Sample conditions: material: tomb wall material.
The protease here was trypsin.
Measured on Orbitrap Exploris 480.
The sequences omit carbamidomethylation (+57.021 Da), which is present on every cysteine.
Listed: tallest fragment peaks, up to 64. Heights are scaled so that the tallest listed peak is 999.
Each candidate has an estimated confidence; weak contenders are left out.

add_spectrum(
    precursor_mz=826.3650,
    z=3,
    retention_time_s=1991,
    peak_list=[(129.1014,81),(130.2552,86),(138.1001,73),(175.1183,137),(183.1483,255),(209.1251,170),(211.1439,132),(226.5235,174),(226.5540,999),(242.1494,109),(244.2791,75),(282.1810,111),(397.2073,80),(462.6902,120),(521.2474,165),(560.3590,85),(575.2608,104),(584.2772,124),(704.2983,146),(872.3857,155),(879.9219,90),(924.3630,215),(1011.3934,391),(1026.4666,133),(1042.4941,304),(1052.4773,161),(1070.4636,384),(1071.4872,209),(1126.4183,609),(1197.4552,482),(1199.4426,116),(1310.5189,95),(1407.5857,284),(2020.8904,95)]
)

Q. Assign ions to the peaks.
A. y1 at 175.1183, internal PL-CO at 183.1483, internal PL at 211.1439, b2 at 242.1494, internal PLA at 282.1810, internal PLAN[+0.9840] at 397.2073, y7(2+) at 462.6902, y4 at 521.2474, b10-H2O(2+) at 575.2608, b10(2+) at 584.2772, y12(2+) at 704.2983, b7 at 872.3857, y7 at 924.3630, y8 at 1011.3934, b9-H2O at 1052.4773, y9 at 1126.4183, y10 at 1197.4552, y12 at 1407.5857

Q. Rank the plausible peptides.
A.
  LQCRPCGPTPLAN[+0.9840]SCNESCVR (99%)

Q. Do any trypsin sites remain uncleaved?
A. Zero missed sites.